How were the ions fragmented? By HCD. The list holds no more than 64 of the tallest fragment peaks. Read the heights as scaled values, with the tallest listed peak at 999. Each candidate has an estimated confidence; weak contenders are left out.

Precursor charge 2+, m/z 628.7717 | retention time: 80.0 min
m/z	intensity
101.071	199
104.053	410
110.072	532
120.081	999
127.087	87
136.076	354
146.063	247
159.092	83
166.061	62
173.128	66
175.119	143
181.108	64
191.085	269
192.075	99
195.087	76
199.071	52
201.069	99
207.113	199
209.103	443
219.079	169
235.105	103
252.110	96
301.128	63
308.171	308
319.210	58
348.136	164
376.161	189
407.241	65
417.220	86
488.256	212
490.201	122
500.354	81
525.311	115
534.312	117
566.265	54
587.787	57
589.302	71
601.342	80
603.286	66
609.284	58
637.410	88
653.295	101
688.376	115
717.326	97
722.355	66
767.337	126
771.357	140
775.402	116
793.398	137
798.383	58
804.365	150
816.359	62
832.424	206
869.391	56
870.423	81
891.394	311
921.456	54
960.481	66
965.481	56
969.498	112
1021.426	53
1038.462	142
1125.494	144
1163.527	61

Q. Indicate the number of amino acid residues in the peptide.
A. Peptide length = 11 residues.

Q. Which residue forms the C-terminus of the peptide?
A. Glycine, G.

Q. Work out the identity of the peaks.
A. 376.161 -> y(3), 490.201 -> y(4), 603.286 -> y(5), 717.326 -> y(6), 804.365 -> y(7), 891.394 -> y(8), 1038.462 -> y(9), 1125.494 -> y(10), 219.079 -> b(2), 767.337 -> b(7), 1021.426 -> y(9)-NH3, 201.069 -> b(2)-H2O, 348.136 -> b(3)-H2O, 191.085 -> a(2), 207.113 -> internal SF-CO, 235.105 -> internal SF, 252.110 -> internal NH, 301.128 -> internal HY, 104.053 -> Imm-M, 110.072 -> Imm-H, 120.081 -> Imm-F, 136.076 -> Imm-Y

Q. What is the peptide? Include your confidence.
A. MSFSSNLNHYG
Posterior probability: 99%

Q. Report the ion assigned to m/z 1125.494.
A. The peak at m/z 1125.494 is y(10): the last 10 residues (SFSSNLNHYG), charge 1+.

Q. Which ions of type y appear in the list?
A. y3, y4, y5, y6, y7, y8, y9 and y10.

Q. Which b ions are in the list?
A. b2 and b7.

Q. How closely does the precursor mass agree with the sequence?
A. Theory gives m/z 628.7719; the error is then -0.3 ppm.